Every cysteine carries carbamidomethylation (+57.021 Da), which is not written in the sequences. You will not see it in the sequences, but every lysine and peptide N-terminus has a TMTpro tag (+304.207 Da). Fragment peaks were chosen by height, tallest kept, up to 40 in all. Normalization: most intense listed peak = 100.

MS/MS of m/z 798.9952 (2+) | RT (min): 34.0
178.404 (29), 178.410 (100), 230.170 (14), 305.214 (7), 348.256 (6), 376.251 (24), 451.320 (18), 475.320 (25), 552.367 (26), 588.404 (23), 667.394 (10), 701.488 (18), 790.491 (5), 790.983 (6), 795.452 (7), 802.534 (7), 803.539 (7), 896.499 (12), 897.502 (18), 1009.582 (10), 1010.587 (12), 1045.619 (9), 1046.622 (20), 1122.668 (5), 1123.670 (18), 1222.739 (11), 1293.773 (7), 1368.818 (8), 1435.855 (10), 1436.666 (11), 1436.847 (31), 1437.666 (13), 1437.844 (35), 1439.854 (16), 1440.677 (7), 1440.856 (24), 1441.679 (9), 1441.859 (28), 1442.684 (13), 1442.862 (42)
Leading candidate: AVLLTQDTK
Confidence: high
PTMs: only the fixed ones; Elemental formula: C59[13C]14H127N13[15N]4O21; Calculated monoisotopic mass: 1595.9744 Da; Mass error: +0.9 ppm; Matched intensity: 31%
Assignments: 305.214: whole tag, 348.256: a1+, 376.251: b1+, 451.320: y1+, 475.320: b2+, 552.367: y2+, 588.404: b3+, 667.394: y3+, 701.488: b4+, 795.452: y4+, 802.534: b5+, 896.499: y5+, 1009.582: y6+, 1010.587: y6+ isotope, 1045.619: b7+, 1122.668: y7+

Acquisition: Species: Homo sapiens. Conditions of this sample: strain: HCT116; material: cell lysate; extract: soluble fraction after 48-58 °C heat gradient; multiplexed treatments: water control, O-acetyl-ADP-ribose, ADP-ribose, nicotinamide, NAD, AMP (1 mM each). Proteins were proteolysed with trypsin. Precursors were fragmented using HCD; instrument: Orbitrap Fusion Lumos.